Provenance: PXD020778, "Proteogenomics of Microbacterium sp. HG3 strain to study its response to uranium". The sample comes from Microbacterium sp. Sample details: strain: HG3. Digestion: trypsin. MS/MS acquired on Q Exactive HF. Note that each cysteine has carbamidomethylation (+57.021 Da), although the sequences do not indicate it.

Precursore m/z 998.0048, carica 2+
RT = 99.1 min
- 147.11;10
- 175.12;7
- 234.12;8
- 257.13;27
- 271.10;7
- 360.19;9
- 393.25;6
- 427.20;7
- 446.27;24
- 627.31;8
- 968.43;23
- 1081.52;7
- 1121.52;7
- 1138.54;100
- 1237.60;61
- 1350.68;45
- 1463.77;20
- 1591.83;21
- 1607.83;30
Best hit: SGSGVGSLLVGLYDEDGTLR (probable)
Mods: none | Calculated mass: 1993.9956 Da | Intensity explained: 81% | Bonds covered: 9 of 19 | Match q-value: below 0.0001 | Precursor neutral mass: 1993.995 Da | Stretches of unproven order: S1-V5, G6-S7, Y13-D16, G17-L19
Matched peaks: {"y10": 1138.54, "y11": 1237.60, "y12": 1350.68, "y15": 1607.83, "y4": 446.27, "y8": 968.43, "y13": 1463.77, "b8-H2O": 627.31, "y1": 175.12, "b4-H2O": 271.10, "y9": 1081.52, "b6-H2O": 427.20, "y10-NH3": 1121.52}